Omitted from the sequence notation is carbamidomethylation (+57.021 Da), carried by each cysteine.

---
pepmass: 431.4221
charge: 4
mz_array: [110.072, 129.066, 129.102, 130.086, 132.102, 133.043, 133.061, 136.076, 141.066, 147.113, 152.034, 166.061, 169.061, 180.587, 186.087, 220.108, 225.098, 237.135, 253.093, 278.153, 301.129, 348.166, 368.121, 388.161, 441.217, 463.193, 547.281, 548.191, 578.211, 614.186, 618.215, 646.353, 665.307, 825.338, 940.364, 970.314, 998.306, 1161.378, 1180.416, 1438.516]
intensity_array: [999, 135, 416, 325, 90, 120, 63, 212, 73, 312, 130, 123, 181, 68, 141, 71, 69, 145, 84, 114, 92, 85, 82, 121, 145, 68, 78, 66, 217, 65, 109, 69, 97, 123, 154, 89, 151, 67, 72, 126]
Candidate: GQVHDDMDCSHYMK - 99%
Calculated mass: 1721.6596 Da
Bond coverage: 8 of 13
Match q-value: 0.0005
Precursor neutral mass: 1721.659 Da
Fragment matches: 110.072 (imm H) | 129.102 (y1-H2O+) | 130.086 (y1-NH3+) | 133.043 (imm C(cam)) | 136.076 (imm Y) | 147.113 (y1+) | 169.061 (b2-NH3+) | 186.087 (b2+) | 225.098 (internal-SH) | 237.135 (internal-VH) | 253.093 (internal-HD) | 278.153 (y2+) | 301.129 (internal-HY) | 368.121 (internal-HDD) | 388.161 (internal-SHY) | 441.217 (y3+) | 548.191 (internal-CSHY) | 665.307 (y5+) | 825.338 (y6+) | 940.364 (y7+) | 1438.516 (y11+)

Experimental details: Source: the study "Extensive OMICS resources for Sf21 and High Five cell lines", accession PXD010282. Species in the dataset: Spodoptera frugiperda and Trichoplusia ni. Recorded for this sample: strain: Sf21; material: cells; extract: tryptic peptides, high pH reversed-phase prefractionated; method: MaxQuant Andromeda peak list, HCD FTMS. The proteins had been digested by trypsin. Note that fragments of known charge are reported as if singly charged.